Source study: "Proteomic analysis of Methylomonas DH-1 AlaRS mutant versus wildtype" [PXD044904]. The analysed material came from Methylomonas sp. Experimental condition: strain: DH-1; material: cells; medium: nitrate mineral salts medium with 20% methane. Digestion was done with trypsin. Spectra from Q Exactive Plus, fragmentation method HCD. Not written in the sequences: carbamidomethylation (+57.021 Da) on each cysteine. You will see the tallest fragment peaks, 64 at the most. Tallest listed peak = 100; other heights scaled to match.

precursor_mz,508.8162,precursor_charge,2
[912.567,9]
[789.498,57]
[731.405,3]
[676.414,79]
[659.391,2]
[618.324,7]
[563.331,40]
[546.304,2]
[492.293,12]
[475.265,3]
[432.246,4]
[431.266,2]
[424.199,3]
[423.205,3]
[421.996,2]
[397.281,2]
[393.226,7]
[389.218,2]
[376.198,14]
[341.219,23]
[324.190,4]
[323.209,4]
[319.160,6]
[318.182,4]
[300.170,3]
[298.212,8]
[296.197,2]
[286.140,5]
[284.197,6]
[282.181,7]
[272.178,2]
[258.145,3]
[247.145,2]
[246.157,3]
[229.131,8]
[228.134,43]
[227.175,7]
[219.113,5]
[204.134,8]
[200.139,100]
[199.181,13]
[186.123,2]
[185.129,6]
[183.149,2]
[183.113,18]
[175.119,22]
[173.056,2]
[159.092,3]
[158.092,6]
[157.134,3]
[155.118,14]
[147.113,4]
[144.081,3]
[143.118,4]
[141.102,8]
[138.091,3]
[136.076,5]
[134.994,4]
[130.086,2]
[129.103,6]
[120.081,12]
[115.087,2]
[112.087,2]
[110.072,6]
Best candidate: NLIIAVFAR, probability 0.65; or NLLIAVFAR, probability 0.35
Precursor neutral mass: 1015.618 Da
Assigned peaks, assuming the first:
a2	200.139
y6	676.414
y7	789.498
b2	228.134
y5	563.331
b3	341.219
y1	175.119
y3-NH3	376.198
LI-CO internal	199.181
imm F	120.081
y4	492.293
IIA internal	298.212
y2-NH3	229.131
LI internal	227.175
y3	393.226
IAV internal	284.197
IA internal	185.129
y1-NH3	158.092
FA internal	219.113
AVF internal	318.182
b3-NH3	324.190
b3-H2O	323.209
y2	246.157
y4-NH3	475.265
IA-CO internal	157.134
y6-NH3	659.391
AVFA internal	389.218
imm R-NH3	112.087
VF internal	247.145
IAVF internal	431.266
y5-NH3	546.304
IIAV internal	397.281